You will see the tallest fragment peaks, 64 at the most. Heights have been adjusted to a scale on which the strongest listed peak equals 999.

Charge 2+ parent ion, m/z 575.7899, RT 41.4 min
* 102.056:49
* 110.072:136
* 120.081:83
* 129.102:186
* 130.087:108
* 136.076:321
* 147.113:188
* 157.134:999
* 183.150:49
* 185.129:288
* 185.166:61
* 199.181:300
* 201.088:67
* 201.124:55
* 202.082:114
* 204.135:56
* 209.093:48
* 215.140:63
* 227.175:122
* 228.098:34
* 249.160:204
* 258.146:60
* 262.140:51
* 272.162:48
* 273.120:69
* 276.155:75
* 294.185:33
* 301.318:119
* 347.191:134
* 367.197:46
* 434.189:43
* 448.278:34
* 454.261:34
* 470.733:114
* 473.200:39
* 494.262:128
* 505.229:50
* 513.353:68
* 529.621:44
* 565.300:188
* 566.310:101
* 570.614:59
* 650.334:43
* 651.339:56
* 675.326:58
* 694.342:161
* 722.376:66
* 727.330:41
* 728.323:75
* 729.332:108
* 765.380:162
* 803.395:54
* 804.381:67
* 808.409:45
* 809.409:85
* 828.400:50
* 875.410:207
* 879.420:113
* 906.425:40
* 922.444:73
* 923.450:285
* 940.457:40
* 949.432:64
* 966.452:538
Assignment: AISNAEAFAEK
Posterior probability: 0.99
Also possible: n/a
Modifications: none | Calculated monoisotopic mass: 1149.5666 Da | Intensity explained: 53% | Bond coverage: 9 of 10 | Protein match: Exocyst complex component 1 (Exoc1, Q8R3S6) | Species: Mus musculus | Residues the ladder does not order: A1-I2
Annotated peaks: imm. E = 102.056, imm. F = 120.081, y1-H2O = 129.102, y1-NH3 = 130.087, y1 = 147.113, a2 = 157.134, b2 = 185.129, int(AE) = 201.088, int(IS) = 201.124, int(SN) = 202.082, y2-H2O = 258.146, b3 = 272.162, int(SNA) = 273.120, y2 = 276.155, y3 = 347.191, y4 = 494.262, y5 = 565.300, y6 = 694.342, y7 = 765.380, b8 = 804.381, y8 = 879.420, y9-NH3 = 949.432, y9 = 966.452

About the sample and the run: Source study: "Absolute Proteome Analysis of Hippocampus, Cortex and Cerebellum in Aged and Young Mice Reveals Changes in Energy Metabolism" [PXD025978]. Sample source (organism): Mus musculus. Recorded for this sample: strain: C57BL/10J; extract: SDS lysate, MED FASP LysC and trypsin digest. Digestion: trypsin. Instrument: Q Exactive HF, HCD.